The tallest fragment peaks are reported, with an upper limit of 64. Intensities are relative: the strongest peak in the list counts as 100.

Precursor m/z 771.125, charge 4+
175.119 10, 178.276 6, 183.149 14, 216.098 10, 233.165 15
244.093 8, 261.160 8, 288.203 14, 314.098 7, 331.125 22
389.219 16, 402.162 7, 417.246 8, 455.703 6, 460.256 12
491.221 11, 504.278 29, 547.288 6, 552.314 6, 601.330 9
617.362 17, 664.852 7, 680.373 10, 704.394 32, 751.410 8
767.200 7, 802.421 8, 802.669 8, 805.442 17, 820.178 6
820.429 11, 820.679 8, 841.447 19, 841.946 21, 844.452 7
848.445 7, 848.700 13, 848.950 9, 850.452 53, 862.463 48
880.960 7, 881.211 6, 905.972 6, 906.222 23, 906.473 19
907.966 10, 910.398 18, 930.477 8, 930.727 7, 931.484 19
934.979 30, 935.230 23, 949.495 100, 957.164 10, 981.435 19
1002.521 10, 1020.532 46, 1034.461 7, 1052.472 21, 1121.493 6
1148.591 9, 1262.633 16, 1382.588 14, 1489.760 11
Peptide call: LFQASTM[Oxidation]DAASQDPIGGLNQASGTSLSEIR
Probability: 0.99
Theoretical neutral mass: 3080.4721 Da | Explained intensity: 70% | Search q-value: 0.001 | Protein match: Minichromosome maintenance protein 5 (MCM5, P29496) | Position in protein: 683-712 | Observed mass: 3080.471 Da
Fragment assignments:
mz,ion
175.12,y1
216.10,int(SQ)
233.17,a2
244.09,int(QD)
261.16,b2
288.20,y2
331.13,int(SQD)
389.22,b3
402.16,int(ASQD)
417.25,y3
460.26,b4
504.28,y4
547.29,b5
552.31,int(PIGGLN)
617.36,y5
704.39,y6
805.44,y7
841.45,y17-H2O^2+
841.95,y17-NH3^2+
844.45,y8-H2O
850.45,y17^2+
862.46,y8
907.97,y18^2+
910.40,b8
931.48,y9-H2O
949.50,y9
981.44,b9
1002.52,y10-H2O
1020.53,y10
1034.46,b10-H2O
1052.47,b10
1121.49,b11-H2O
1148.59,y11
1262.63,y12
1382.59,b13
1489.76,y15

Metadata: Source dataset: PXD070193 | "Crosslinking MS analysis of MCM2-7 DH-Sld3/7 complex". Organism(s): Saccharomyces cerevisiae. Recorded for this sample: run type: fraction series; material: purified MCM2-7 double hexamer-Sld3/Sld7 protein complex; treatment: BS3 crosslinking; dose: 5 mM BS3; extract: tryptic peptides, size exclusion enriched crosslinked peptides; fraction: SEC fraction 6. The enzyme used for digestion was trypsin. The mass spectrometer used for acquisition was Orbitrap Fusion Lumos.